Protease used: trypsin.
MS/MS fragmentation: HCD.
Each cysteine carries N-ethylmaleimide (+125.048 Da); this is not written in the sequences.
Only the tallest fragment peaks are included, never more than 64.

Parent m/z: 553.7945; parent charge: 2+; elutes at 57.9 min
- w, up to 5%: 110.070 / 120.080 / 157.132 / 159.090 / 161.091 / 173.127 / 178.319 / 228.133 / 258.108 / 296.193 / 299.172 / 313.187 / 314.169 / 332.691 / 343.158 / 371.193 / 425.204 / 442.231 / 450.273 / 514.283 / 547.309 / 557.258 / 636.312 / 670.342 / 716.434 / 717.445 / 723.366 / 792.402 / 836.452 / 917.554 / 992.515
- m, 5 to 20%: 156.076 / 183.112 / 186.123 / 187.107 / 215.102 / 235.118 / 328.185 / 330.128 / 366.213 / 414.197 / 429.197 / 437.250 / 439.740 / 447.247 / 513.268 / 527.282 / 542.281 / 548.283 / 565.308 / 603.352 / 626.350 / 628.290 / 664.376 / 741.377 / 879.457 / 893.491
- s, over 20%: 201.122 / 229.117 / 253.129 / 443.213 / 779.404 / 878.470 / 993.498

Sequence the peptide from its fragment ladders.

The precursor has m/z 553.7945 and charge 2+, which gives a neutral mass of 1105.574 Da.

y ladder as read from the C-terminus, with water plus a proton (19.018) as the base:
y1 156.076: +137.058 = H
y2 253.129: +97.053 = P
y3 366.213: +113.084 = L/I
y4 437.250: +71.037 = A
y5 565.308: +128.058 = Q
y6 664.376: +99.068 = V
y7 779.404: +115.028 = D
y8 878.470: +99.066 = V
y9 993.498: +115.028 = D
MH+ minus the last y ion: 113.08 = L/I

b ions in order from the N-terminus, measured from a proton (1.007):
b2 229.117: +228.110 = a mass that would fit D + L/I, or E + V, or M + P
b3 328.185: +99.068 = V
b4 443.213: +115.028 = D
b5 542.281: +99.068 = V
b6 670.342: +128.061 = Q
b7 741.377: +71.035 = A
Difference between MH+ less water and the last b ion: 347.19 = a gap, left open

The peptide comes out as IDVDVQAIPH, calculated mass 1105.577 Da. Note that the steps do not separate L from I.

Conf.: firm
Annotation:
110.070 imm. H
156.076 y1
187.107 internal DV-CO
201.122 a2
215.102 internal DV
228.133 internal VQ
229.117 b2
235.118 y2-H2O
253.129 y2
299.172 internal VQA
313.187 internal QAI
314.169 internal VDV
328.185 b3
330.128 internal DVD
332.691 y6(2+)
343.158 internal DVQ
366.213 y3
414.197 internal DVQA
425.204 b4-H2O
429.197 internal DVDV
437.250 y4
439.740 y8(2+)
442.231 internal VDVQ
443.213 b4
514.283 a5
542.281 b5
548.283 y5-NH3
565.308 y5
664.376 y6
670.342 b6
723.366 b7-H2O
741.377 b7
779.404 y7
836.452 b8-H2O
878.470 y8
993.498 y9